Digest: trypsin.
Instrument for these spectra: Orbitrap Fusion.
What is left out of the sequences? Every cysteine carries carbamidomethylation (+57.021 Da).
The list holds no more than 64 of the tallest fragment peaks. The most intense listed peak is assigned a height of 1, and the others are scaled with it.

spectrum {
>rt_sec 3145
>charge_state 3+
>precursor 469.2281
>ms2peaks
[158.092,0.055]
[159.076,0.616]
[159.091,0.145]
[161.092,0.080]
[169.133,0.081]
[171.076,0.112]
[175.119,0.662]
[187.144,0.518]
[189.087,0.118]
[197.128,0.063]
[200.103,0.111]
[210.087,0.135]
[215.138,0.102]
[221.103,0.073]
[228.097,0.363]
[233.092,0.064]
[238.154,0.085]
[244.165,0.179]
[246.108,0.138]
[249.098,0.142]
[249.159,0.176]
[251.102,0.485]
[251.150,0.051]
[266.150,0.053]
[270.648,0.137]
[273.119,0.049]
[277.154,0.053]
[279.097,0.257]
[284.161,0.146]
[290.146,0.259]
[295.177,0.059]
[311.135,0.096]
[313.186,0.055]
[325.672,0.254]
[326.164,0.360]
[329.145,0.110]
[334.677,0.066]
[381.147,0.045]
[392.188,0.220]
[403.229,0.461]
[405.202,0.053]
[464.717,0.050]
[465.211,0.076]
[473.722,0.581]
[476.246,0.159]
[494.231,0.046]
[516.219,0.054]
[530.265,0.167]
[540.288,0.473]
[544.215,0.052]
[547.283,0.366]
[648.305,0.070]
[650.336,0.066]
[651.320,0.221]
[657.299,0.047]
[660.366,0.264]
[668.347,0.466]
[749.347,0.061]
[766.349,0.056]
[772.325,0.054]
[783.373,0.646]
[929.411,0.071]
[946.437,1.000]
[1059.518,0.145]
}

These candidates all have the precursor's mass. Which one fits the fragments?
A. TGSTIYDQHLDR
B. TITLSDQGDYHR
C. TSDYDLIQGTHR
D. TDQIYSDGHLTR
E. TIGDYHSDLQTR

Candidate A.

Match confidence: firm, 99%
Assignments: y1 175.119; y2 290.146; y3 403.229; y4 540.288; y4^2 270.648; y5 668.347; y5^2 334.677; y6 783.373; y6^2 392.188; y7 946.437; y7^2 473.722; y8 1059.518; y8^2 530.265; b2 159.076; b3 246.108; y1-NH3 158.092; y2-NH3 273.119; y5-H2O 650.336; y5-NH3 651.320; y5-H2O^2 325.672; y5-NH3^2 326.164; y6-NH3 766.349; y7-NH3 929.411; y7-H2O^2 464.717; y7-NH3^2 465.211; b3-H2O 228.097; b4-H2O 329.145; ST-CO internal 161.092; ST-H2O internal 171.076; TI-CO internal 187.144; ST internal 189.087; TI-H2O internal 197.128; TI internal 215.138; IY-CO internal 249.159; YD-CO internal 251.102; HL internal 251.150; IY internal 277.154; YD internal 279.097; DQHL internal 494.231; YDQH internal 544.215